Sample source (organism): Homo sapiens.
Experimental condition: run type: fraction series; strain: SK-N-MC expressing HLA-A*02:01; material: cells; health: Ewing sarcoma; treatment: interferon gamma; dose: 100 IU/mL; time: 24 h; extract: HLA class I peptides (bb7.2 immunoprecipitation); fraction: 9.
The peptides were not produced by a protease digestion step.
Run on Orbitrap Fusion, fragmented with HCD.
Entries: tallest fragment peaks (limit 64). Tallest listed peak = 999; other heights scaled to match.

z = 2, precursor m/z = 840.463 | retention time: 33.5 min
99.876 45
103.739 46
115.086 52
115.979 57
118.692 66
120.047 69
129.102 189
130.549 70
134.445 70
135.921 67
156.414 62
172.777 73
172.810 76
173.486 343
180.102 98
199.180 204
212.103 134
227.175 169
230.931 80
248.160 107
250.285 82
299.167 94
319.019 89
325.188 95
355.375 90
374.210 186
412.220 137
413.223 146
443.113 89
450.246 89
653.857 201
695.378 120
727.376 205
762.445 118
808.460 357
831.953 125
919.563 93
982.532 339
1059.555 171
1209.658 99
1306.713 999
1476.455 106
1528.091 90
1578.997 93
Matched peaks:
248.160 → y2+
762.445 → y7+
982.532 → y9+
1209.658 → y11+
1306.713 → y12+
653.857 → y12++
727.376 → y13++
227.175 → b2+
374.210 → b3+
129.102 → y1-H2O+
695.378 → y13-CH4SO++
199.180 → a2+
808.460 → p-CH4SO++
831.953 → p-NH3++
212.103 → internal PN
325.188 → internal PNI
Candidate: ILM(+15.99)PNIGYGSNKKTK - 90%
Calculated mass: 1678.9076 Da
Intensity explained: 58%
Cleavages seen: 6 of 14
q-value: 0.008
Protein match: Large ribosomal subunit protein eL32 (RPL32, P62910)
Stretches of unproven order: N5-I6, G7-Y8, G9-K13, T14-K15